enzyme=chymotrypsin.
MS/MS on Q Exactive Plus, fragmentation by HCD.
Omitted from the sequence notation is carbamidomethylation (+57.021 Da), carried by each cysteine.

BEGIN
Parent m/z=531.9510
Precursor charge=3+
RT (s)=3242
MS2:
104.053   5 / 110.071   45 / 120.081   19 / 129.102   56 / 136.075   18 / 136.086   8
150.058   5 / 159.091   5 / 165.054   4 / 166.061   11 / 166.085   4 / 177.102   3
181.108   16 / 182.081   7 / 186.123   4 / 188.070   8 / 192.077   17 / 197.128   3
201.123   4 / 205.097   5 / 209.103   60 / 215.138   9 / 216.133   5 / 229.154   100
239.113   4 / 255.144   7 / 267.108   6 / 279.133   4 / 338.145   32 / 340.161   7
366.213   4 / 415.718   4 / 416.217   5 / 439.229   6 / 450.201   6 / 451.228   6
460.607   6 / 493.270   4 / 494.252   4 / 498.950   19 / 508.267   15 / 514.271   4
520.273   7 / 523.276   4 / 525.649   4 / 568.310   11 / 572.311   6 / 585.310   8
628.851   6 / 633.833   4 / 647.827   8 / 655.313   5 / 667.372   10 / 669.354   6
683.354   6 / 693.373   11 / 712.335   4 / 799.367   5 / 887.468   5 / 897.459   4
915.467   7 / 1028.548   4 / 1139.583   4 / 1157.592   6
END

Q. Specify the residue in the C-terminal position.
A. Leucine or isoleucine [L/I].

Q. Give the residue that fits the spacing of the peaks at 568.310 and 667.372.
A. Gap of 99.062 observed, consistent with residue mass 99.068 for valine (V).

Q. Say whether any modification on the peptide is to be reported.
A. The answer is no.

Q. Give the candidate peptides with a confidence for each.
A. AHEIGFGSKVTTHPL
Conf.: 0.99
Also possible: nothing close

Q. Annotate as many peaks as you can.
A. immonium H = 110.071, immonium F = 120.081, int GF-CO = 177.102, a2 = 181.108, int VT = 201.123, int GF = 205.097, b2 = 209.103, int SK = 216.133, y2 = 229.154, int TH = 239.113, int HE = 267.108, b3 = 338.145, int TTH = 340.161, y3 = 366.213, int VTTH = 439.229, b4 = 451.228, y14+++ = 508.267, y5 = 568.310, y11++ = 572.311, y12++ = 628.851, b6 = 655.313, y6 = 667.372, b13++ = 683.354, y13++ = 693.373, b7 = 712.335, b8 = 799.367